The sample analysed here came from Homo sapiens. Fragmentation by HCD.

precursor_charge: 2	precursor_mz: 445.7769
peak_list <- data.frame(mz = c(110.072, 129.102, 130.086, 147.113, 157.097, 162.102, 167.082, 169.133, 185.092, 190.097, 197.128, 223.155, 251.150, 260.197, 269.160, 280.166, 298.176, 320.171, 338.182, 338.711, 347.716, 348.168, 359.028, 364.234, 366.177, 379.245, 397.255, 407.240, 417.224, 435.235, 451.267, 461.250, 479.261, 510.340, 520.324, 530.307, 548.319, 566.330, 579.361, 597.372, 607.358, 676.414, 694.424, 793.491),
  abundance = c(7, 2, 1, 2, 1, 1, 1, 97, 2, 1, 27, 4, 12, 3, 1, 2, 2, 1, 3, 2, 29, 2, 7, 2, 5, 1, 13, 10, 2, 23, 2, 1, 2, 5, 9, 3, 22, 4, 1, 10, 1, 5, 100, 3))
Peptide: PVPSLHLK
Assignment confidence: 0.99
Other possibilities: -
Mods: none
Molecular formula: C42H71N11O10
Calculated monoisotopic mass: 889.5385 Da
Error: +0.8 ppm
Share of listed intensity explained: 89%
Bonds covered: 7 of 7
Source protein: Adipose-secreted signaling protein (ADISSP, Q9GZN8)
Residues: 84-91
Residues whose order the peaks leave open: none
Fragment annotation: 110.072 is immonium H, 129.102 is y1-18, 130.086 is y1-17, 147.113 is y1, 157.097 is int(PS-28), 167.082 is int(PS-18), 169.133 is a2, 185.092 is int(PS), 197.128 is b2, 223.155 is int(LH-28), 251.150 is int(LH), 260.197 is y2, 280.166 is int(PSL-18), 298.176 is int(PSL), 320.171 is int(SLH-18), 338.182 is int(SLH), 338.711 is y6-18^2+, 347.716 is y6^2+, 364.234 is int(LHL), 379.245 is y3-18, 397.255 is y3, 435.235 is int(PSLH), 451.267 is int(SLHL), 510.340 is y4, 548.319 is int(PSLHL), 579.361 is y5-18, 597.372 is y5, 676.414 is y6-18, 694.424 is y6, 793.491 is y7